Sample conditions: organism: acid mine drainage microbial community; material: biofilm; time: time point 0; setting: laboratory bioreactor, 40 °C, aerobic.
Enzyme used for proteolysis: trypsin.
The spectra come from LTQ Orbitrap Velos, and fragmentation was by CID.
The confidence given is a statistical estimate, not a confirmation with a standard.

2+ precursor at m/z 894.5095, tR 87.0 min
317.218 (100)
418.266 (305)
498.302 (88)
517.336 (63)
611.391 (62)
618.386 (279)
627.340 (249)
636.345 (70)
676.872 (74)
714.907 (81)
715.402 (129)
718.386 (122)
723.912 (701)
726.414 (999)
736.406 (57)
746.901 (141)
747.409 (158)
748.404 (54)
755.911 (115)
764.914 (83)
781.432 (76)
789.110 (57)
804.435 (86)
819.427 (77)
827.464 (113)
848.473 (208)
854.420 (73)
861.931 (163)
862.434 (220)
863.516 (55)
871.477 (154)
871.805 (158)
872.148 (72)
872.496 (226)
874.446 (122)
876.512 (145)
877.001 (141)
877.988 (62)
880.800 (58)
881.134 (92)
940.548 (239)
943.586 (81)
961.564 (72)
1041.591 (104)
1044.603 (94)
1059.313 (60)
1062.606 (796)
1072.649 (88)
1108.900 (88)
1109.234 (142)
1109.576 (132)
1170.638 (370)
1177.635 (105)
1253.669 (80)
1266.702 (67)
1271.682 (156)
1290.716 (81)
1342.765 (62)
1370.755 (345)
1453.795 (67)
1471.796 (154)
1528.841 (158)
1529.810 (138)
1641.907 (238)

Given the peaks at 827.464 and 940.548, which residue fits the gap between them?
The distance between the peaks is 113.084, which fits the residue mass of leucine or isoleucine (L/I), 113.084.

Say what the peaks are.
317.218 -> y3 | 418.266 -> y4 | 498.302 -> b4 | 517.336 -> y5 | 611.391 -> b5 | 618.386 -> y6 | 627.340 -> b11-H2O^2 | 636.345 -> b11^2 | 676.872 -> b12-H2O^2 | 714.907 -> y13-H2O^2 | 715.402 -> y13-NH3^2 | 723.912 -> y13^2 | 726.414 -> b6 | 736.406 -> b13^2 | 755.911 -> b14-H2O^2 | 764.914 -> b14^2 | 781.432 -> y14^2 | 827.464 -> b7 | 848.473 -> y8 | 940.548 -> b8 | 961.564 -> y9 | 1041.591 -> b9 | 1044.603 -> y10-H2O | 1062.606 -> y10 | 1170.638 -> b10 | 1177.635 -> y11 | 1253.669 -> b11-H2O | 1271.682 -> b11 | 1290.716 -> y12 | 1342.765 -> a12 | 1370.755 -> b12 | 1453.795 -> b13-H2O | 1471.796 -> b13 | 1528.841 -> b14 | 1641.907 -> b15

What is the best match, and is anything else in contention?
ILDRLDTLTETVTGLK (prob. 99%)